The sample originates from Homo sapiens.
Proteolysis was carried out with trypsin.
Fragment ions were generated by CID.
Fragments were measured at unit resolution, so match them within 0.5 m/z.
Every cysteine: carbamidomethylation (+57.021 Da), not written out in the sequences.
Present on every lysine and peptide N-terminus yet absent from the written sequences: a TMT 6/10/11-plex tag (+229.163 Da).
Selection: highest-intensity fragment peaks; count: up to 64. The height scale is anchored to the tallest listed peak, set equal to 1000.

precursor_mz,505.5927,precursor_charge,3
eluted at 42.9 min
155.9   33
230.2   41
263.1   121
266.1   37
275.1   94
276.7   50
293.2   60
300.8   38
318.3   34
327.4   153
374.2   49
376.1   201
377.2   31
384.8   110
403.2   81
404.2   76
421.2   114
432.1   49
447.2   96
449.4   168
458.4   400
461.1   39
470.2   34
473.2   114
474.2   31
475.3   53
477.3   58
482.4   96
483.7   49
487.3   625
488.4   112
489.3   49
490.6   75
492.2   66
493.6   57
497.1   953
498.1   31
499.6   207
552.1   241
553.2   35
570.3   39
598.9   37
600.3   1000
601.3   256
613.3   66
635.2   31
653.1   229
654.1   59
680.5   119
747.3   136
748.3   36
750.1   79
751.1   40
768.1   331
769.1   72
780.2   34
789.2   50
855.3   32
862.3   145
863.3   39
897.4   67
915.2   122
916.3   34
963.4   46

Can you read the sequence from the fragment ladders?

The neutral mass is 1513.756 Da for the 3+ precursor at m/z 505.5927.

In the y series, reading runs from the C-terminus and begins at water plus a proton (19.018):
y1 155.9: +136.9 = H
y2 293.2: +137.3 = H
y3 421.2: +128.0 = Q
y4 552.1: +130.9 = M
y5 653.1: +101.0 = T
y6 768.1: +115.0 = D
y7 915.2: +147.1 = F
Gap between the last y ion and the whole peptide (MH+): 599.6 = an open gap

With a proton (1.007) as the starting point, the b ladder from the N-terminus reads:
b 487.3: +486.3 = maybe A + W, or C(+57.02) + P, or E + Q, or R + T, after taking off the terminal +229.16; order not shown
b 600.3: +113.0 = L/I
b 747.3: +147.0 = F
b 862.3: +115.0 = D
b 963.4: +101.1 = T

What the steps support is {486.3}LFDTMQHH; they leave the rest open. L stands for leucine or isoleucine, which have the same mass.

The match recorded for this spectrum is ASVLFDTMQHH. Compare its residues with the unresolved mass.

Gap 486.3 -> [TMT6plex]-ASV (486.300)
The peptide's calculated mass is 1513.755 Da.

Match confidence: confident, 99%
Fragment assignments: 155.9 y1 | 275.1 y2-18 | 293.2 y2 | 327.4 y5^2+ | 374.2 b5^2+ | 384.8 y6^2+ | 403.2 y3-18 | 421.2 y3 | 458.4 y7^2+ | 473.2 b7-18^2+ | 482.4 b7^2+ | 487.3 b3 | 488.4 b3 isotope | 499.6 parent-18^3+ | 552.1 y4 | 553.2 y4 isotope | 600.3 b4 | 601.3 b4 isotope | 653.1 y5 | 654.1 y5 isotope | 680.5 b10^2+ | 747.3 b5 | 748.3 b5 isotope | 768.1 y6 | 769.1 y6 isotope | 862.3 b6 | 863.3 b6 isotope | 915.2 y7 | 916.3 y7 isotope | 963.4 b7